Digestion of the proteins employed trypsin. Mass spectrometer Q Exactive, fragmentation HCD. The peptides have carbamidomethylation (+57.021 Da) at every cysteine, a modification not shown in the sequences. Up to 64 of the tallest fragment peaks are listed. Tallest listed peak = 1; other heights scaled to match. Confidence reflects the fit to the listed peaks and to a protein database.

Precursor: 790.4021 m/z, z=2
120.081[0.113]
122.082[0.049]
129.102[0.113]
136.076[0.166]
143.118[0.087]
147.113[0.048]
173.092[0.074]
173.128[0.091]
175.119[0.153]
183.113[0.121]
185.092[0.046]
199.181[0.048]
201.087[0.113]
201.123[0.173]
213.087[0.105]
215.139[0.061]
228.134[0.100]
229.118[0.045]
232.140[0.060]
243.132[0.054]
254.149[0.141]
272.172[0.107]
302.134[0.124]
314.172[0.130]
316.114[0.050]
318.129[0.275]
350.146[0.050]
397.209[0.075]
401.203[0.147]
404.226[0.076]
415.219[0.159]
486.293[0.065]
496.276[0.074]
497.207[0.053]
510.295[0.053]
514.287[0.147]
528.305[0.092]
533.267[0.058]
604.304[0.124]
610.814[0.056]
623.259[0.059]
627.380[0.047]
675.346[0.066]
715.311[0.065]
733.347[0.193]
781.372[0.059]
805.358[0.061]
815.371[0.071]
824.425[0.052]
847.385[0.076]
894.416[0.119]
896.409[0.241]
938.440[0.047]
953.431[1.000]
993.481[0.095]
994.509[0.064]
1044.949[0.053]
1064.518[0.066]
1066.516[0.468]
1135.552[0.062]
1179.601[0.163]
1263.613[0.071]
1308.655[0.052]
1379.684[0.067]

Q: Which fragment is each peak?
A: 175.119 = y1+, 232.140 = y2+, 404.226 = y4+, 533.267 = y5+, 604.304 = y6+, 733.347 = y7+, 896.409 = y8+, 953.431 = y9+, 1066.516 = y10+, 1179.601 = y11+, 1379.684 = y13+, 201.123 = b2+, 401.203 = b4+, 514.287 = b5+, 183.113 = b2-H2O+, 254.149 = b3-H2O+, 496.276 = b5-H2O+, 173.128 = a2+, 486.293 = a5+, 173.092 = int TA, 201.087 = int AE, 215.139 = int EL-CO, 243.132 = int EL, 302.134 = int TAE, 314.172 = int AEL, 415.219 = int TAEL, 136.076 = Imm-Y

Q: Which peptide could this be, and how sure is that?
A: {"VTAELLGYEAETAGR": "99%"}